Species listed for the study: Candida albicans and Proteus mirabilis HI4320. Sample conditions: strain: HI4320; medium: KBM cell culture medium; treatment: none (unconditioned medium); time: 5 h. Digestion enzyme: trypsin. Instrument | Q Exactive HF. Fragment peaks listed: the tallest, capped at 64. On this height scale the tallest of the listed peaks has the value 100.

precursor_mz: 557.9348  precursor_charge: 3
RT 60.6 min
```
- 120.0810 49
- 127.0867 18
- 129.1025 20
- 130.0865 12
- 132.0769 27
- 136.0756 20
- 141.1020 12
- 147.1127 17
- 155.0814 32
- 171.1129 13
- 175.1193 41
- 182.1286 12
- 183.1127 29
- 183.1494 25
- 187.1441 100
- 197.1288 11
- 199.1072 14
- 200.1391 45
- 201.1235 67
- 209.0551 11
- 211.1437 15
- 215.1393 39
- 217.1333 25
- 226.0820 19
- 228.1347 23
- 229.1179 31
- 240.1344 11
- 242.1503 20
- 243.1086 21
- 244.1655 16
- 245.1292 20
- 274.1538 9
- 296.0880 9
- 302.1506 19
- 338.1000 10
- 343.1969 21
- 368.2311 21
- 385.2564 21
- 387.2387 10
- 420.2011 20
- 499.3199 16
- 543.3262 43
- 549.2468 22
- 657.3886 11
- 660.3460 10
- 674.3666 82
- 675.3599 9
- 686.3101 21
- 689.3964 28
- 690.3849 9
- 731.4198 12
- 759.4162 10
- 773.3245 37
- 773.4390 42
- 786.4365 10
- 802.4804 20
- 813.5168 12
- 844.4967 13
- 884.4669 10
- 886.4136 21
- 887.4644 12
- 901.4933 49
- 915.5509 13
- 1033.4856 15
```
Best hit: NQELGPFISHEMNR - high, 99%
Calculated monoisotopic mass: 1670.7835 Da
Mass error: -0.5 ppm
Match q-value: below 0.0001
What each peak is: 120.0810 -> immonium F | 175.1193 -> y1 | 226.0820 -> b2-NH3 | 243.1086 -> b2 | 420.2011 -> y3 | 549.2468 -> y4 | 686.3101 -> y5 | 773.3245 -> y6 | 886.4136 -> y7 | 1033.4856 -> y8
Further peaks fit a co-eluting peptide: TLQVMGTPIR (2+), giving 215.1393 -> b2 | 343.1969 -> b3 | 385.2564 -> y3 | 543.3262 -> y5 | 674.3666 -> y6 | 901.4933 -> y8